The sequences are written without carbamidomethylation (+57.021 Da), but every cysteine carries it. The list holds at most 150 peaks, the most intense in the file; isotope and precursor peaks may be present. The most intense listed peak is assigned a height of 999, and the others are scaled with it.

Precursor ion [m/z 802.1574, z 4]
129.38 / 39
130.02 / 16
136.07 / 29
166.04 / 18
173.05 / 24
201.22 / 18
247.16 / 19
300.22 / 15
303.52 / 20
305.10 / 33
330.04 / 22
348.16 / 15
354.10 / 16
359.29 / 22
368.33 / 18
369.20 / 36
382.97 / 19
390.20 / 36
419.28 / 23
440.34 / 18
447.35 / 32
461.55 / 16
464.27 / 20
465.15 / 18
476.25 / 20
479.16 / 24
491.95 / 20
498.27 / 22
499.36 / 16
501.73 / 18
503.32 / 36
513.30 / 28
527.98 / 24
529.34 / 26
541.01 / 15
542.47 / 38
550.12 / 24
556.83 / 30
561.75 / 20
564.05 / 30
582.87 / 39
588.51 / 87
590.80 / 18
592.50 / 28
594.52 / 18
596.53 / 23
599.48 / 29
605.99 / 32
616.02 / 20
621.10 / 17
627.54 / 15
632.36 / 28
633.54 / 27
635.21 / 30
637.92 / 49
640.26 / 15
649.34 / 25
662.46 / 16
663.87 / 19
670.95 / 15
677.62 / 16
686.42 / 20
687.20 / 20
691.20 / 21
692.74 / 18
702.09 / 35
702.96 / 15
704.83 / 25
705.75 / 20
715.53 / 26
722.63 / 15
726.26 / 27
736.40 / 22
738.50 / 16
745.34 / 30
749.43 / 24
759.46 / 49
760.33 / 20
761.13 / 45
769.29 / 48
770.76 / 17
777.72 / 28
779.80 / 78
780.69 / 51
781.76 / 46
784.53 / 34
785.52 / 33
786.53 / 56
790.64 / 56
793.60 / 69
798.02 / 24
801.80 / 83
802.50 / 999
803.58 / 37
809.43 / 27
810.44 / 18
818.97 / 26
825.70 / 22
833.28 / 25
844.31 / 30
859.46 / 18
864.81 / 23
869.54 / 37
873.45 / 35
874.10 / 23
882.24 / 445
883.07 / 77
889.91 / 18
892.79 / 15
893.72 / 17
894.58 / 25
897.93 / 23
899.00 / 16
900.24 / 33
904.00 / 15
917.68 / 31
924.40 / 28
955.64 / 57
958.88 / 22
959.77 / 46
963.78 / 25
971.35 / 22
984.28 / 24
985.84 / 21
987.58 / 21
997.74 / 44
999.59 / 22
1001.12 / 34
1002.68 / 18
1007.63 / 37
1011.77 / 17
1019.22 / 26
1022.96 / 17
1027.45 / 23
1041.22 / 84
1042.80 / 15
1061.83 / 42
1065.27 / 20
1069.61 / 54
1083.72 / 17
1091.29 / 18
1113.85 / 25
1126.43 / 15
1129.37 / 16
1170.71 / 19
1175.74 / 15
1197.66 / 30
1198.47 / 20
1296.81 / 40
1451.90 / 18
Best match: AEELLREIDGAVM[Oxidation]PQQFSNPANPEIHRK (very high)
Modifications: oxidation on M13; Bonds covered: 10 of 27; Stretches of unproven order: A1-E2, L4-D9, G10-V12, P14-S18, P20-A21, P23-I25, H26-K28
Fragment annotation: 440.34: y3 +HRK | 779.80: y6 +PEI | 893.72: y7 +N | 1061.83: y9 +PA | 1175.74: y10 +N | 882.24: y15 2+ | 955.64: y16 2+ +M[Oxidation] | 959.77: y25 3+ | 201.22: b2 +AE | 1069.61: b9 | 1296.81: b12 +GAV | 129.38: y1-H2O | 588.51: y10 2+ or y15 3+ | 780.69: y6 isotope

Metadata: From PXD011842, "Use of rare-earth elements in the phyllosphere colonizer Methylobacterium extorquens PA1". Species: Methylorubrum extorquens PA1. Sample conditions: strain: PA1; material: bacterial cells; setting: in planta (Arabidopsis thaliana phyllosphere). Cleaved with trypsin. How were the spectra acquired? On Orbitrap Fusion, using HCD. Fragment tolerance: 0.5 m/z.